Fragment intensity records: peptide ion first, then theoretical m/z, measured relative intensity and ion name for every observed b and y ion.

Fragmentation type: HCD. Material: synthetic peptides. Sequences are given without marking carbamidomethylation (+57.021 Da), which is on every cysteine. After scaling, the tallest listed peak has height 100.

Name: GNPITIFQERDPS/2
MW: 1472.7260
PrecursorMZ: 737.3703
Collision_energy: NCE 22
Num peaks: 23
172.072 4 b2
203.103 23 y2
269.124 12 b3
318.130 6 y3
382.208 16 b4
474.231 7 y4
483.256 9 b5
596.340 7 b6
603.273 11 y5
636.323 3 b11++
651.838 100 y11++
708.859 6 y12++
731.332 13 y6
743.409 4 b7
871.467 2 b8
878.400 41 y7
991.484 19 y8
1000.510 2 b9
1092.532 41 y9
1156.611 5 b10
1205.616 2 y10
1271.638 12 b11
1302.669 5 y11

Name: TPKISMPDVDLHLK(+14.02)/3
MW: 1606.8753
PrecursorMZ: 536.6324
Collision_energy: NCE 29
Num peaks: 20
161.128 6 y1
262.681 10 y4++
274.213 5 y2
320.195 4 y5++
327.203 3 b3
369.729 21 y6++
411.271 20 y3
435.723 18 b8++
440.287 5 b4
475.769 100 y8++
524.355 28 y4
527.319 25 b5
542.771 5 b10++
639.382 75 y5
658.359 63 b6
705.395 5 y12++
738.451 39 y6
853.478 42 y7
870.439 36 b8
950.531 50 y8

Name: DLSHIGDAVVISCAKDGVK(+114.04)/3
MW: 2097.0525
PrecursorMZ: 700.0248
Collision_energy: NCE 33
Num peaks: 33
229.118 2 b2
261.156 37 y1
360.224 4 y2
405.193 5 b8++
417.246 5 y3
446.221 4 y7++
453.209 20 b4
454.727 5 b9++
489.737 6 y8++
504.261 5 b10++
532.273 6 y4
546.279 4 y9++
560.803 1 b11++
566.293 18 b5
604.320 2 b12++
623.315 4 b6
660.367 14 y5
731.405 17 y6
738.342 15 b7
783.901 1 b15++
809.379 67 b8
841.414 4 b16++
869.925 3 b17++
891.435 23 y7
908.447 100 b9
919.459 2 b18++
978.467 57 y8
1007.516 60 b10
1091.551 22 y9
1120.600 7 b11
1190.620 6 y10
1207.632 2 b12
1438.699 1 b14